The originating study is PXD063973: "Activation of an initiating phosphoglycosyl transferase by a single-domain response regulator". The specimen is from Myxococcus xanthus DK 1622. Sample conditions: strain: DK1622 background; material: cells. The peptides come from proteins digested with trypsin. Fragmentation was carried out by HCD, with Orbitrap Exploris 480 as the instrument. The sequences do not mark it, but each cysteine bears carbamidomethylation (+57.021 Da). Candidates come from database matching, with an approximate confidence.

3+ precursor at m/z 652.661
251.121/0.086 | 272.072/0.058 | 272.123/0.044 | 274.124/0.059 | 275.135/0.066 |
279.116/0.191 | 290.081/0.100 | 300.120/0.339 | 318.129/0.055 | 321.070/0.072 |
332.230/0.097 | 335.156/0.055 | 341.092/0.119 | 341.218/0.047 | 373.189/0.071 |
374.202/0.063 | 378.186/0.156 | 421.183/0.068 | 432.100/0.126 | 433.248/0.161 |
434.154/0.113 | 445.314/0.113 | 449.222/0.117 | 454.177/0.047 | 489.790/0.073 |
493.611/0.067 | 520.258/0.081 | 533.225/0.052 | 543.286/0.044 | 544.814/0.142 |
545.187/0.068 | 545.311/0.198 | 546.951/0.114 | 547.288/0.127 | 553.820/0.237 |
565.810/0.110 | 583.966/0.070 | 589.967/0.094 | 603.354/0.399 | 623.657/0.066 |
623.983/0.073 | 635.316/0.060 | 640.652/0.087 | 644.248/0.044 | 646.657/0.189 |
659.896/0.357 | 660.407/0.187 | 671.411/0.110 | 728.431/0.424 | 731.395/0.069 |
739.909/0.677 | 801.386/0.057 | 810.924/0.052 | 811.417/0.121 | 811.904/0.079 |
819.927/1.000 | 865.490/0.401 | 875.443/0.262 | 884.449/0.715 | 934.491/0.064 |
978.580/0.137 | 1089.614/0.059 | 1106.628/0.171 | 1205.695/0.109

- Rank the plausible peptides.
  STECCLVQIHGPELGKK (very strong, 99%)

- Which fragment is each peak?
  y3+ = 332.230, y4+ = 445.314, y6+ = 671.411, y7+ = 728.431, y8+ = 865.490, y8++ = 433.248, y9+ = 978.580, y9++ = 489.790, y10+ = 1106.628, y10++ = 553.820, y11+ = 1205.695, y11++ = 603.354, y12++ = 659.896, y13++ = 739.909, y14++ = 819.927, y14+++ = 546.951, y15++ = 884.449, y15+++ = 589.967, b3+ = 318.129, y10-NH3+ = 1089.614, y10-H2O++ = 544.814, y10-NH3++ = 545.311, y13-NH3++ = 731.395, y14-H2O++ = 810.924, y14-NH3++ = 811.417, y15-H2O++ = 875.443, b3-H2O+ = 300.120, precursor-H2O+++ = 646.657, int. EC-H2O = 272.072, int. CL = 274.124, int. EC = 290.081, int. CC = 321.070, int. LVQ = 341.218, int. CLV = 373.189, int. HGPE = 421.183, int. CCL = 434.154, int. CCLV = 533.225, y14+++ isotope = 547.288